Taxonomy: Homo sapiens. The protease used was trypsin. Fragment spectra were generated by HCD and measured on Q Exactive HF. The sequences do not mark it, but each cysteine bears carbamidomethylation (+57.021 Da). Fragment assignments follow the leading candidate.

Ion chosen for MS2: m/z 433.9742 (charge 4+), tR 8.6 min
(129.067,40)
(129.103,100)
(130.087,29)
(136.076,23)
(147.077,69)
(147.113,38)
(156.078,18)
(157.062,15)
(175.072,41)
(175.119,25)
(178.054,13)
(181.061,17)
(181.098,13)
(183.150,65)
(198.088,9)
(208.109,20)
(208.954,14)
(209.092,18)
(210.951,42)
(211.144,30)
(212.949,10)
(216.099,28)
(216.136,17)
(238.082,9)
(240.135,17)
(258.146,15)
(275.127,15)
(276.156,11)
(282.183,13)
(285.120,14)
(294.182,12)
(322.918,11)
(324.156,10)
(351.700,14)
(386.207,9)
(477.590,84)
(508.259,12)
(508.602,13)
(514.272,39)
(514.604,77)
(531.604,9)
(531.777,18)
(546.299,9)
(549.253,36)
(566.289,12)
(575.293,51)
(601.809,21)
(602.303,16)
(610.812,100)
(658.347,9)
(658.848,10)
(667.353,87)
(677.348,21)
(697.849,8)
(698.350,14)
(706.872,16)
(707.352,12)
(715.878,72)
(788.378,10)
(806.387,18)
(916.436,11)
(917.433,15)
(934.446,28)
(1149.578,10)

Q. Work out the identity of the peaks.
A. 147.113 is y1 +K; 276.156 is y2 +E; 549.253 is y5 +DGT; 275.127 is y5++; 677.348 is y6 +K; 806.387 is y7 +E; 934.446 is y8 +Q; 531.777 is y9++ +K; 1149.578 is y10 +S; 575.293 is y10++; 610.812 is y11++ +A; 667.353 is y12++ +L; 715.878 is y13++ +P; 477.590 is y13+++; 175.072 is b2 +SS; 129.103 is y1-H2O; 130.087 is y1-NH3; 258.146 is y2-H2O; 788.378 is y7-H2O; 916.436 is y8-H2O; 601.809 is y11-H2O++; 602.303 is y11-NH3++; 658.347 is y12-H2O++; 706.872 is y13-H2O++; 157.062 is b2-H2O; 285.120 is b3-H2O; 566.289 is b6-H2O; 147.077 is a2; 183.150 is internal PL-CO; 198.088 is internal SQ-H2O; 211.144 is internal PL; 216.099 is internal SQ; 216.136 is internal SK; 282.183 is internal PLA; 386.207 is internal KQE; 658.848 is y12-H2O++ M+1

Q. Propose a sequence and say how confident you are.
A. SSQPLASKQEKDGTEK
ID confidence: confident, 99%

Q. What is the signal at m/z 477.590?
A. The ion at m/z 477.590 is y13+++, corresponding to the last 13 residues (PLASKQEKDGTEK), charge 3+.

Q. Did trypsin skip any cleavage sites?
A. 2: after K8 and K11.